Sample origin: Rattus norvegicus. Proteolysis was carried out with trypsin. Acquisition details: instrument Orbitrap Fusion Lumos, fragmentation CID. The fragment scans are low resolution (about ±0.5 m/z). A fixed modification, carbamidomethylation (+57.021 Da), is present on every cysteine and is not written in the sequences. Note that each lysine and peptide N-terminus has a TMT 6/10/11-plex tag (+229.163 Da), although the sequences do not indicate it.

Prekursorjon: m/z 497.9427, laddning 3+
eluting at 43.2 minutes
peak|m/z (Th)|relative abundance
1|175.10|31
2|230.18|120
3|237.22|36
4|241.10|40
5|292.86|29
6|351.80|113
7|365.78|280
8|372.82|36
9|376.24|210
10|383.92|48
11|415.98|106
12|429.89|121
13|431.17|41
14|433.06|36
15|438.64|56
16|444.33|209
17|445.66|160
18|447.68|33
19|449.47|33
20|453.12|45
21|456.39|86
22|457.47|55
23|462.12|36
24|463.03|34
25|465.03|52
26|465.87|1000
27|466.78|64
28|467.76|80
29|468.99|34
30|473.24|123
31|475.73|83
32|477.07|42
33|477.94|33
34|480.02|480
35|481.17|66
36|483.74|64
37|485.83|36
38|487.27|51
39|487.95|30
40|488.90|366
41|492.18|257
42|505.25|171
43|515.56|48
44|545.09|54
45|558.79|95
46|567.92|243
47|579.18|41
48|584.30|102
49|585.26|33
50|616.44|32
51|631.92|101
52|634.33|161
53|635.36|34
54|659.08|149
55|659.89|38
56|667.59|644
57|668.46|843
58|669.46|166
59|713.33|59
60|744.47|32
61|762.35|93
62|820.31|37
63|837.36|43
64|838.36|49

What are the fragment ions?
365.78 -> b4^2, 492.18 -> precursor-18^3, 376.24 -> y1, 505.25 -> y2, 634.33 -> y3, 473.24 -> b2, 429.89 -> b5^2, 584.30 -> b3-17, 558.79 -> b7^2, 762.35 -> y4, 713.33 -> b4-17, 487.27 -> y2-18, 635.36 -> y3 isotope, 585.26 -> b3-17 isotope

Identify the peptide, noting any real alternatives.
1. SRQEQEEK, near certain

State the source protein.
Hook microtubule-tethering protein 2 (Hook2, A0ABK0LU36), residues 688 to 695.

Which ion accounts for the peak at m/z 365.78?
m/z 365.78 represents b4^2, namely the first 4 residues (SRQE), charge 2+.

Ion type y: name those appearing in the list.
y1, y2, y3 and y4.